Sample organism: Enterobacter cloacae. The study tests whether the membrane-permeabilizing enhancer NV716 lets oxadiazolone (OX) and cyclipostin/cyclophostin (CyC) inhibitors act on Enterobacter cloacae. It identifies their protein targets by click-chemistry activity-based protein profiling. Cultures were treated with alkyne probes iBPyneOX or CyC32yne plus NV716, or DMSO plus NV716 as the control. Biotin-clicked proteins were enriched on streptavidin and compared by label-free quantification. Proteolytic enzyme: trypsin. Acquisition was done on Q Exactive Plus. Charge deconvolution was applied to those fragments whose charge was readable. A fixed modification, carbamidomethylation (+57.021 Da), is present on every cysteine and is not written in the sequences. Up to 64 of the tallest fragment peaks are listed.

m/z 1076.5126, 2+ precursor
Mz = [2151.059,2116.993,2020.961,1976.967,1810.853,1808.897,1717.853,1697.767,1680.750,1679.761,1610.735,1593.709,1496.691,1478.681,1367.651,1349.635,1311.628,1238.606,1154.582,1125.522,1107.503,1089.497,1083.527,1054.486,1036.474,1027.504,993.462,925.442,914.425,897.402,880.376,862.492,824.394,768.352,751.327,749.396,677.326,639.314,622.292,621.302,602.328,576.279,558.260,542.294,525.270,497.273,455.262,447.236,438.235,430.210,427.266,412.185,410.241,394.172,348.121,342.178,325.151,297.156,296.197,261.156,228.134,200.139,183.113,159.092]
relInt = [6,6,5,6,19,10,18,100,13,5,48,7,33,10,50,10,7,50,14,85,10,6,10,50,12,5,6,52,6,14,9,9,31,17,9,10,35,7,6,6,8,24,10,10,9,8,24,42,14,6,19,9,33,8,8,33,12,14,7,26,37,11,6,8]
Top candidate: GGLNLSNEELAETFTEWNK - 99%
Modifications: none
Elemental formula: C94H142N24O34
Precursor mass error: -0.6 ppm
Share of listed intensity explained: 79%
Bonds covered: 15 of 18
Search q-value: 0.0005
Annotated peaks:
immonium W 159.092
a3 200.139
b3 228.134
y2 261.156
b4-NH3 325.151
b4 342.178
a5 427.266
y3-NH3 430.210
b5-NH3 438.235
y3 447.236
b5 455.262
b6-NH3 525.270
b6 542.294
y4 576.279
b7-NH3 639.314
y5 677.326
b8-NH3 768.352
y6 824.394
b9-NH3 897.402
b9 914.425
y7 925.442
b10 1027.504
y8-H2O 1036.474
y8 1054.486
y9-H2O 1107.503
y9 1125.522
y10 1238.606
y11-H2O 1349.635
y11 1367.651
y12-H2O 1478.681
y12 1496.691
y13-NH3 1593.709
y13 1610.735
y14-H2O 1679.761
y14-NH3 1680.750
y14 1697.767
y15 1810.853
y17-NH3 2020.961